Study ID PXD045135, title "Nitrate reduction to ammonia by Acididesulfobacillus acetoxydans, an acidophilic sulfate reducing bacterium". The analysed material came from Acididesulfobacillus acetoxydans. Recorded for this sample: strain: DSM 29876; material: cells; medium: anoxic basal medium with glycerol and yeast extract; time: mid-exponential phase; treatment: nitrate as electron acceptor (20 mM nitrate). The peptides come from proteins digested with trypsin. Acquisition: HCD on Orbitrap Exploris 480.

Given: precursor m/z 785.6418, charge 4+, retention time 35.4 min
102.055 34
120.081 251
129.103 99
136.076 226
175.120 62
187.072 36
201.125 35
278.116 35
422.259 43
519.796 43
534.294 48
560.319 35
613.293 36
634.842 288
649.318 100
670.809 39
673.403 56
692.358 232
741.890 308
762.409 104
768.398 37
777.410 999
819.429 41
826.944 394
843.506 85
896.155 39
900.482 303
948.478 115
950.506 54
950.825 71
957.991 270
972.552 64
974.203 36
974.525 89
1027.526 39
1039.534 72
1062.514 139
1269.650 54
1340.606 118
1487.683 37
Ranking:
  KYLEDLGENYDFVAVDTEAGLEHISRR, probability 99%
Mods: none; Elemental formula: C138H211N37O47; Calculated mass: 3138.5258 Da; Explained intensity: 85%; Bonds covered: 15 of 26; Organism: Acididesulfobacillus acetoxydans; Neutral mass: 3138.538 Da; Order not fixed by the main ion series: K1-E4, T17-E18, A19-R26
Fragment annotation:
175.120	y1+
519.796	y9++
634.842	y11++
692.358	y12++
741.890	y13++
777.410	y14++
826.944	y15++
900.482	y16++
957.991	y17++
1039.534	y18++
534.294	b4+
649.318	b5+
762.409	b6+
819.429	b7+
948.478	b8+
1062.514	b9+
613.293	b10++
1340.606	b11+
670.809	b11++
1487.683	b12+
768.398	y14-H2O++
187.072	GE internal
201.125	IS internal
278.116	NY internal
102.055	immonium E
120.081	immonium F
136.076	immonium Y
Likely co-fragmented peptide: EILRPGMTELELEGLLEGKAR (3+, m/z 785.44): y5+ 560.319, y6+ 673.403, y8+ 843.506, y9+ 972.552, b9+ 1027.526, b11+ 1269.650